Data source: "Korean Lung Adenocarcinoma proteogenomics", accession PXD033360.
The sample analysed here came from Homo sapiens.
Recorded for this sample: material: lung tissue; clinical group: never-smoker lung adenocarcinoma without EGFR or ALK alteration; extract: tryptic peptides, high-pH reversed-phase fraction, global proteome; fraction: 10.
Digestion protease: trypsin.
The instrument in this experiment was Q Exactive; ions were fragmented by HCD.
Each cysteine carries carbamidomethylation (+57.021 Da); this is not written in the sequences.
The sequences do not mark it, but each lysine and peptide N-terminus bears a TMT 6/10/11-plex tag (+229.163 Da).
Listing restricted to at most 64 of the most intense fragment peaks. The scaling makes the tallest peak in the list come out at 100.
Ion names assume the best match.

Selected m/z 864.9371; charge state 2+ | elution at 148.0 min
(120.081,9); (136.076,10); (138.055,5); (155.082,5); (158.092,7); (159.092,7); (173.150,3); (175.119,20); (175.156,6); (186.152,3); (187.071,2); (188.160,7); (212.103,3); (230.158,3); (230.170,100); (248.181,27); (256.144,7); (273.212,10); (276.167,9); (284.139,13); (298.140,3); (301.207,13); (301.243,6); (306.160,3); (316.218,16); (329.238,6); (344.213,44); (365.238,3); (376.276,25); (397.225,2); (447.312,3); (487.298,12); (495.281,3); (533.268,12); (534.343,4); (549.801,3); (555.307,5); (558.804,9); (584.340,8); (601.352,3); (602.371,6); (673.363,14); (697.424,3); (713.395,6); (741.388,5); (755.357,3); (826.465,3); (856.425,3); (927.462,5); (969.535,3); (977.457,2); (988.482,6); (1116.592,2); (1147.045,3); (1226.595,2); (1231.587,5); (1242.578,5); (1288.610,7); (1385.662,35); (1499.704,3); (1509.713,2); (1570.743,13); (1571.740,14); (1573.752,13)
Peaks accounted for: y1 175.12 | y4 487.30 | y6 673.36 | y8 988.48 | y10 1231.59 | y11 1288.61 | y12 1385.66 | b1 344.21 | b4 555.31 | b5 741.39 | b6 927.46 | b9 1242.58 | y1-NH3 158.09 | a1 316.22 | a5 713.40 | p-NH3++ 856.43 | internal PGG 212.10 | imm W 159.09 | tag ion 230.17
Leading candidate: NPGGWWEGELQAR
Estimated confidence: confident, 99%
Runners-up: none found
Modified residues: only the fixed ones
Chemical formula: C75[13C]4H114N21[15N]O22
Theoretical neutral mass: 1727.8583 Da
Share of listed intensity explained: 51%
Bonds covered: 9 of 12
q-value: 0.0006
Neutral mass: 1727.860 Da
Residues whose order the peaks leave open: G8-E9, L10-A12